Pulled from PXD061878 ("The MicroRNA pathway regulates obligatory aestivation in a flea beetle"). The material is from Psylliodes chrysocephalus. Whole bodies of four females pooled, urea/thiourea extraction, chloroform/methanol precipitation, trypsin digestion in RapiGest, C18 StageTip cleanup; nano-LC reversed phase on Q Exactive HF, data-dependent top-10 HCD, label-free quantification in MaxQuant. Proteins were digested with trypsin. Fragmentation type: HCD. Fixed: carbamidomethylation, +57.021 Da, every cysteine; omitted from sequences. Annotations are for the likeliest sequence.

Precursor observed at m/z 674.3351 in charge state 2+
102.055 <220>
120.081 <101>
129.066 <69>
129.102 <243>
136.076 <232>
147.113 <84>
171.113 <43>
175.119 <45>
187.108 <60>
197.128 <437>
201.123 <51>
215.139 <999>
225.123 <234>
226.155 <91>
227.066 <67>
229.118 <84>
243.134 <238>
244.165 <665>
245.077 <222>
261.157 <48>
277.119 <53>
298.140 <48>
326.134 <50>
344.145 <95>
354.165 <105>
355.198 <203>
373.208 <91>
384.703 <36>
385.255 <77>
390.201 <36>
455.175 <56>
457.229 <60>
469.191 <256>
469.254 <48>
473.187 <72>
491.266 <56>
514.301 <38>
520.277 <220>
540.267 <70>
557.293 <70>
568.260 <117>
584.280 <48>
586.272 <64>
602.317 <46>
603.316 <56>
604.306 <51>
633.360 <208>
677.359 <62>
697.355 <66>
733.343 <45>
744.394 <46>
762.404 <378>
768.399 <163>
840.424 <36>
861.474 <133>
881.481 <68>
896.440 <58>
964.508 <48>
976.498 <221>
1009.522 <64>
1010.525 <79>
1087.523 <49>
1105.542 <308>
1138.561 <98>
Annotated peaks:
* 147.113 = y1+
* 244.165 = y2+
* 373.208 = y3+
* 520.277 = y4+
* 633.360 = y5+
* 762.404 = y6+
* 861.474 = y7+
* 976.498 = y8+
* 1105.542 = y9+
* 243.134 = b2+
* 586.272 = b5+
* 129.102 = y1-H2O+
* 226.155 = y2-H2O+
* 355.198 = y3-H2O+
* 744.394 = y6-H2O+
* 1087.523 = y9-H2O+
* 225.123 = b2-H2O+
* 354.165 = b3-H2O+
* 469.191 = b4-H2O+
* 568.260 = b5-H2O+
* 102.055 = a1+
* 215.139 = a2+
* 201.123 = VE-CO internal
* 227.066 = ED-H2O internal
* 229.118 = VE internal
* 245.077 = ED internal
* 277.119 = FE internal
* 326.134 = EDV-H2O internal
* 344.145 = EDV internal
* 390.201 = EIF internal
* 457.229 = IEDV internal
* 473.187 = EDVE internal
* 120.081 = imm(F)
Suggested sequence: EIEDVEIFEPK
How sure: confident, 99%
Runners-up: none close
Mods: none; Molecular formula: C61H94N12O22; Calculated mass: 1346.6606 Da; Precursor error: -3.6 ppm; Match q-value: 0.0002; Protein's organism: Psylliodes chrysocephalus; Observed mass: 1346.656 Da